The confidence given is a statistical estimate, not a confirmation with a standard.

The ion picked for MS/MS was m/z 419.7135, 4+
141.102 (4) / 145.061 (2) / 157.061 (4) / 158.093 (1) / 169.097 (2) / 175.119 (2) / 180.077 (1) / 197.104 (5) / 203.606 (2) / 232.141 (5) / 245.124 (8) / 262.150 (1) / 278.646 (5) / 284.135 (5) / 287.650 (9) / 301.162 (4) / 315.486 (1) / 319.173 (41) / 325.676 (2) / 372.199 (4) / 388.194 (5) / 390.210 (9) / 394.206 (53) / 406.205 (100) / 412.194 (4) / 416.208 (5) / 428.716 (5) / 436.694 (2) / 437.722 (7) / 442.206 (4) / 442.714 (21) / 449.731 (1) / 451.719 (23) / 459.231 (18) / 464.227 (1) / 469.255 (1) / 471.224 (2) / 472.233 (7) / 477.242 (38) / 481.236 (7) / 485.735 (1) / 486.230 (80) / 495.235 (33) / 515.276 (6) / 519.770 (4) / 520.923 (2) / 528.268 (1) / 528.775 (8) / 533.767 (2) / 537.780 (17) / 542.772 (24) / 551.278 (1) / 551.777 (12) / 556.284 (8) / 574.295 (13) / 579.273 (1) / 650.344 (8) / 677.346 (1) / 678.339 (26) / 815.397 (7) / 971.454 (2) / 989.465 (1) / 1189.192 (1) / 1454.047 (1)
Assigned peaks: 262.150 = y2, 319.173 = y3, 406.205 = y4, 203.606 = y4^2, 477.242 = y5, 574.295 = y6, 287.650 = y6^2, 416.208 = b3, 515.276 = b4, 678.339 = b5, 815.397 = b6, 451.719 = b7^2, 989.465 = b8, 495.235 = b8^2, 551.777 = b9^2, 472.233 = b13^3, 245.124 = y2-NH3, 301.162 = y3-H2O, 388.194 = y4-H2O, 459.231 = y5-H2O, 556.284 = y6-H2O, 278.646 = y6-H2O^2, 442.714 = b7-H2O^2, 971.454 = b8-H2O, 486.230 = b8-H2O^2, 542.772 = b9-H2O^2, 650.344 = a5, 141.102 = PA-CO internal, 145.061 = SG internal, 169.097 = PA internal, 372.199 = ASGR internal, 469.255 = PASGR internal, 579.273 = C[Carbamidomethyl]RVY internal
Top hit: VC[Carbamidomethyl]RVYHSSLPASGRS [0.99]
PTMs: carbamidomethylation on C2
Theoretical neutral mass: 1674.8260 Da
Backbone bonds with an ion: 11 of 14
Protein: Tapasin (Tapbp, Q9R233)

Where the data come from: MHC-II (I-Ab) complexes were immunoprecipitated with Y-3P antibody, acid-eluted and cleaned by SCX and C18 solid-phase extraction. Bacterial pellets were lysed in SDC and digested with Lys-C/trypsin. Nano-LC C18 reversed phase with positive-mode HCD DDA on a Q Exactive. Proteolytic digestion was not part of the sample preparation. Tandem mass spectra were obtained on Q Exactive.